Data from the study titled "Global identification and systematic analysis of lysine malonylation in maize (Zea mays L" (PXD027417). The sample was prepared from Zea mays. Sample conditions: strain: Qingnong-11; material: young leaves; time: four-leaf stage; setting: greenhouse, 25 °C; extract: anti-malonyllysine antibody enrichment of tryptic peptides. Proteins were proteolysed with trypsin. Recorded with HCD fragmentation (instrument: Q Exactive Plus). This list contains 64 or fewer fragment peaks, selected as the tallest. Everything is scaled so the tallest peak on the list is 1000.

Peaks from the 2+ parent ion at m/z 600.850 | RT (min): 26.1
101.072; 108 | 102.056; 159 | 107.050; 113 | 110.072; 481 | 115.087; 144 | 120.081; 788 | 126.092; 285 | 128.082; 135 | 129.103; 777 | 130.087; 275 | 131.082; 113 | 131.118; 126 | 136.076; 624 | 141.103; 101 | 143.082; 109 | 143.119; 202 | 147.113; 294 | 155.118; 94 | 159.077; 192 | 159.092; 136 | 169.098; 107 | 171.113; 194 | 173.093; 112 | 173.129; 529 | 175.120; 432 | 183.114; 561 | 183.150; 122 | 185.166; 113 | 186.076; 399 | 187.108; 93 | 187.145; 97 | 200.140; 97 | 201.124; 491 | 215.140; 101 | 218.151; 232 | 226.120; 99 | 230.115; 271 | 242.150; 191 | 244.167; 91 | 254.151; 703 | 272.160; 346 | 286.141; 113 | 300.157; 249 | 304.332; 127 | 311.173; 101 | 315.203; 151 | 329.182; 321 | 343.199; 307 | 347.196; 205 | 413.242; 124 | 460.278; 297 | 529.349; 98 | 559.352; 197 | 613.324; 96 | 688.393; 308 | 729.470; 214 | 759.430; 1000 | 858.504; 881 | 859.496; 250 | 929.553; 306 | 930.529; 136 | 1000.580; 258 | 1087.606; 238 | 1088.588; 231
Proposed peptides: {"LSAAVAEVLEAK": "secure"}
Modifications: none
Calculated monoisotopic mass: 1199.6762 Da
Intensity explained: 66%
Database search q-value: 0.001
Taxon: Zea mays
Neutral mass: 1199.685 Da
Stretches of unproven order: none
Peak assignments: 759.43 -> y7, 858.50 -> y8, 129.10 -> y1-H2O, 254.15 -> b3-H2O, 183.11 -> b2-H2O, 173.13 -> a2, 201.12 -> b2, 272.16 -> b3, 329.18 -> y3-H2O, 688.39 -> y6, 343.20 -> b4, 929.55 -> y9, 460.28 -> y4, 147.11 -> y1, 130.09 -> y1-NH3, 230.12 -> internal SAA, 1000.58 -> y10, 859.50 -> y8 13C, 300.16 -> internal VAE, 1087.61 -> y11, 218.15 -> y2, 347.20 -> y3, 143.12 -> internal AV-CO, 559.35 -> y5, 171.11 -> internal AV, 159.08 -> internal SA, 242.15 -> internal AAV, 102.06 -> imm. E, 315.20 -> a4, 115.09 -> internal AA-CO, 413.24 -> internal AEVL, 131.08 -> internal SA-CO, 143.08 -> internal AA, 200.14 -> y2-H2O, 244.17 -> a3